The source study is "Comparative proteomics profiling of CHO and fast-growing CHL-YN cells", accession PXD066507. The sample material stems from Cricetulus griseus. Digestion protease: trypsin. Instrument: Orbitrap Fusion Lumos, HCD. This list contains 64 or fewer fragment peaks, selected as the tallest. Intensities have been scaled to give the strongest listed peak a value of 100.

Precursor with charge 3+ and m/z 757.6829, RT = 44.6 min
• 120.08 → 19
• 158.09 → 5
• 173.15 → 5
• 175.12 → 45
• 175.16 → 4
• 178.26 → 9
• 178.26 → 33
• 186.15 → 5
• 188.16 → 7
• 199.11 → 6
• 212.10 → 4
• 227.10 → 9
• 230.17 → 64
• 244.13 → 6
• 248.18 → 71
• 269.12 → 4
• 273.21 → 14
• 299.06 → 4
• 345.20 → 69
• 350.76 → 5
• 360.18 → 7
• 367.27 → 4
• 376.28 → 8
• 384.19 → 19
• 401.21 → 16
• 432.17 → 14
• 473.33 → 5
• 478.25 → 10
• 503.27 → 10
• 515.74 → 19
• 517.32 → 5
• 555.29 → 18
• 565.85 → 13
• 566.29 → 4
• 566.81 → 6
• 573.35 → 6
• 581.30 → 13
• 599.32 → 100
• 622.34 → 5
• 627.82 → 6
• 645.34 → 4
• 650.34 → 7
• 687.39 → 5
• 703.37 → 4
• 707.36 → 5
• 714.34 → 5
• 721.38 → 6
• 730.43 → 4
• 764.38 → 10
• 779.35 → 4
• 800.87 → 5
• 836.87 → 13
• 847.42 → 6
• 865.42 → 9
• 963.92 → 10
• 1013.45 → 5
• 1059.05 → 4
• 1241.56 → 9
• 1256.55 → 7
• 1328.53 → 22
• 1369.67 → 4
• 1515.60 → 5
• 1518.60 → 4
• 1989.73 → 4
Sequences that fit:
  [TMT6plex]-N[Deamidated]GTFGGTFNDC[Carbamidomethyl]RDPTPER - almost certain, 99%
Modifications: a TMT 6/10/11-plex tag on the N-terminus, deamidation on N1 and carbamidomethylation on C11; Error: +1.9 ppm; Matched intensity: 59%; Bonds covered: 11 of 17
Annotated peaks: imm(F) at 120.08, y1-NH3 at 158.09, y1 at 175.12, int PT at 199.11, int PE at 227.10, intact tag at 230.17, b1 at 345.20, y3-NH3 at 384.19, y3 at 401.21, int DC[Carbamidomethyl]R at 432.17, b3 at 503.27, y8++ at 515.74, y5-H2O at 581.30, y5 at 599.32, a4 at 622.34, b4 at 650.34, b5 at 707.36, y6 at 714.34, b6 at 764.38, b12++ at 779.35, b13++ at 836.87, b7-H2O at 847.42, b7 at 865.42, y17++ at 963.92, y8-NH3 at 1013.45, b10 at 1241.56